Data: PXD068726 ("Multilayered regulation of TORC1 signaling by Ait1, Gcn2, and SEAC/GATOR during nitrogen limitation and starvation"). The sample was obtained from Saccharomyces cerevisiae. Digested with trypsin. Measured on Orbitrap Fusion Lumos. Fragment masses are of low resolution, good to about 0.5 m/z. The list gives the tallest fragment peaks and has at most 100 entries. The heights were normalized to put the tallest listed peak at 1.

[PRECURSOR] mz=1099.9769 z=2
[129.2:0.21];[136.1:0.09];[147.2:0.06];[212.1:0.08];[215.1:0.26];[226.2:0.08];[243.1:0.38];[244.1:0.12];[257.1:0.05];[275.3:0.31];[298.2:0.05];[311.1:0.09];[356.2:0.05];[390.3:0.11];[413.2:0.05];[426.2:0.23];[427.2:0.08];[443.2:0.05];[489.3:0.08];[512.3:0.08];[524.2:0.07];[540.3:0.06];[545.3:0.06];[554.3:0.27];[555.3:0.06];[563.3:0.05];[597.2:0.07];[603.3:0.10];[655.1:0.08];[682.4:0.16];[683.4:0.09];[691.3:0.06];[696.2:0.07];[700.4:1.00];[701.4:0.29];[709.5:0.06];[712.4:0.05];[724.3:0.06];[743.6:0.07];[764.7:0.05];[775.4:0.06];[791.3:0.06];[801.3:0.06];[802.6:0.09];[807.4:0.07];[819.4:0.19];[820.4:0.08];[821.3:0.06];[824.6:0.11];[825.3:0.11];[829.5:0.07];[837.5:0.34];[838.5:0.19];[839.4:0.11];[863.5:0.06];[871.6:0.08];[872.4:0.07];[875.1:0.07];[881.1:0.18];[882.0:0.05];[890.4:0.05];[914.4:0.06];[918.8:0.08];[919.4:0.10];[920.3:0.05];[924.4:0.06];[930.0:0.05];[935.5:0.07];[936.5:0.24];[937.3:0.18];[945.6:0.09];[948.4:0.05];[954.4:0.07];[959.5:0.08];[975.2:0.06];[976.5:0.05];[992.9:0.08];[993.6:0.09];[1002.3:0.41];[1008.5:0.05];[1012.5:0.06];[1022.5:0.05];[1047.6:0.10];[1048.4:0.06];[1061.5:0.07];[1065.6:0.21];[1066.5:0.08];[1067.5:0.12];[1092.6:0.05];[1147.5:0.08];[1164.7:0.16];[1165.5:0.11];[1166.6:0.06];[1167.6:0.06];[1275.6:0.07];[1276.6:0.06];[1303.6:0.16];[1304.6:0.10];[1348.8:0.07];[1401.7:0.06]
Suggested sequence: IELS[Phospho]DDS[Phospho]DVEVHPNVDKK, 99%
Modifications: phosphorylation on S4 and phosphorylation on S7; Molecular formula: C86H141N23O40P2; Theoretical neutral mass: 2197.9181 Da; Mass error: +9.6 ppm; Backbone bonds with an ion: 13 of 17; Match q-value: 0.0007; Species: Saccharomyces cerevisiae; Measured neutral mass: 2197.939 Da; Order taken from the database: I1-E2, S4-S7
Fragment ions:
  129.2 y(1)-H2O
  147.2 y(1)
  215.1 a(2)
  243.1 b(2)
  275.3 y(2)
  356.2 b(3)
  390.3 y(3)
  489.3 y(4)
  540.3 b(5)-H3PO4
  603.3 y(5)
  682.4 y(6)-H2O
  700.4 y(6)
  701.4 y(6) iso1
  819.4 y(7)-H2O
  820.4 y(7)-H2O iso1
  837.5 y(7)
  838.5 y(7) iso1
  920.3 b(7)
  930.0 y(16)-H3PO4 2+
  936.5 y(8)
  1047.6 y(9)-H2O
  1048.4 y(9)-H2O iso1
  1065.6 y(9)
  1066.5 y(9) iso1
  1164.7 y(10)
  1348.8 y(12)-H3PO4
  1401.7 b(12)-H3PO4